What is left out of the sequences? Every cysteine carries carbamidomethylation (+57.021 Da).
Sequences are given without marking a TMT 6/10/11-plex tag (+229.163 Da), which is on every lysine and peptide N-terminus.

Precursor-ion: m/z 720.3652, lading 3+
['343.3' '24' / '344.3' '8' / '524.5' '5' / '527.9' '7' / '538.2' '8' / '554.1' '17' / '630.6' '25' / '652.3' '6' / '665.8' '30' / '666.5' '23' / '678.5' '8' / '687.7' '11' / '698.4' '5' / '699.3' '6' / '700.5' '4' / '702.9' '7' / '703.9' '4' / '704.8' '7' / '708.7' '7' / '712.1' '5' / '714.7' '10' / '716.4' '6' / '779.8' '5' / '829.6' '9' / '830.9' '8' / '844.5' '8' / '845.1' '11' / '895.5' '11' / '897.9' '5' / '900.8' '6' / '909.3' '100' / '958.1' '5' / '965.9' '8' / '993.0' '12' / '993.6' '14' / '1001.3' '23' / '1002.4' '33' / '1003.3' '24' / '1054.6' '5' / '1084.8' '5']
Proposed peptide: LSYCGGGEALAIPFEPAR with a sodium ion in place of a proton (+21.982 Da); the site is not settled
Chance of being right: 40%
Other candidates: something unlisted 60%
Neutral mass: 2158.074 Da
Peak assignments:
716.4 → y6
829.6 → y7
1084.8 → y10
630.6 → b10 2+
665.8 → b11 2+
844.5 → b14 2+
993.0 → b17 2+
698.4 → y6-H2O
699.3 → y6-NH3
343.3 → y3 or b1
909.3 → b15 2+ or y17 2+
714.7 → p-H2O 3+

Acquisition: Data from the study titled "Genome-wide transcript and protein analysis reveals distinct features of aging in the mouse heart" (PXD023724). Organism of origin: Mus musculus. The sample: strain: Diversity Outbred; material: heart; mixed in run: 10 mice of ages 6, 12 and 18 months, both sexes. The enzyme used for digestion was trypsin. Peptides were fragmented with CID and the spectra were recorded on Orbitrap Fusion. Fragment tolerance: 0.5 m/z.